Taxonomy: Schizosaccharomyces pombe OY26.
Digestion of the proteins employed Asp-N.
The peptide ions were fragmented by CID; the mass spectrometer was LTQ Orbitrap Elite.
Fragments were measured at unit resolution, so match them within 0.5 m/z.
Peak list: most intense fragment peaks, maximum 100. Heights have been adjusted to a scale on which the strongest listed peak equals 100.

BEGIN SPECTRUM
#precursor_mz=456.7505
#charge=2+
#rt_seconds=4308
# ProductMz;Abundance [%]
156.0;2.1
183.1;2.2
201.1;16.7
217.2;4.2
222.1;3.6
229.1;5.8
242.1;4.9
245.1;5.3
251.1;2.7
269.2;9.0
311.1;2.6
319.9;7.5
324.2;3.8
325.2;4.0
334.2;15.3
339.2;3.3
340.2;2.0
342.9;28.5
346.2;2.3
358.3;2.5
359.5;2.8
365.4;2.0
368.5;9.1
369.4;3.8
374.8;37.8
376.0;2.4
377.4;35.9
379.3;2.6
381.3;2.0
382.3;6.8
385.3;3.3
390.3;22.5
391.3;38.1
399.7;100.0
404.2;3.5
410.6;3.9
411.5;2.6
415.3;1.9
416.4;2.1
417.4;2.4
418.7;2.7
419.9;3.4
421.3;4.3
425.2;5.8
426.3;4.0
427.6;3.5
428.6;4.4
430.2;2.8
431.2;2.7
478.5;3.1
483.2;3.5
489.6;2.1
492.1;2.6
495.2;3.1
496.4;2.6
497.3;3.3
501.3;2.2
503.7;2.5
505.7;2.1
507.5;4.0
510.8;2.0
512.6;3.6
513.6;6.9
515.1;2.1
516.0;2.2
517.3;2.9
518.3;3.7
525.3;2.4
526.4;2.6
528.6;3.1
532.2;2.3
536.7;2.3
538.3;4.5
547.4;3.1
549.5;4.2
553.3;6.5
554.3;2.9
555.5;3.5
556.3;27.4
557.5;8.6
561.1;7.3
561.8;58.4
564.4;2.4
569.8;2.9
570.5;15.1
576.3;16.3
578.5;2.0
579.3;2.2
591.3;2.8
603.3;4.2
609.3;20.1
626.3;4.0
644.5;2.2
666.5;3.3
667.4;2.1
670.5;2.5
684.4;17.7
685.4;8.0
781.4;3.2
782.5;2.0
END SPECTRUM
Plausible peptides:
  DLKTWHL 95%
Mods: none | Error: -0.1 ppm | Intensity explained: 38% | Bonds covered: 5 of 6 | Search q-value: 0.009 | Measured neutral mass: 911.486 Da
Fragment assignments: 201.1 is a2, 229.1 is b2, 269.2 is y2, 339.2 is b3-H2O, 342.9 is y5++, 390.3 is y6-H2O++, 391.3 is b6++, 399.7 is y6++, 556.3 is y4, 626.3 is b5-H2O, 684.4 is y5, 685.4 is y5 M+1, 781.4 is b6, 782.5 is b6 M+1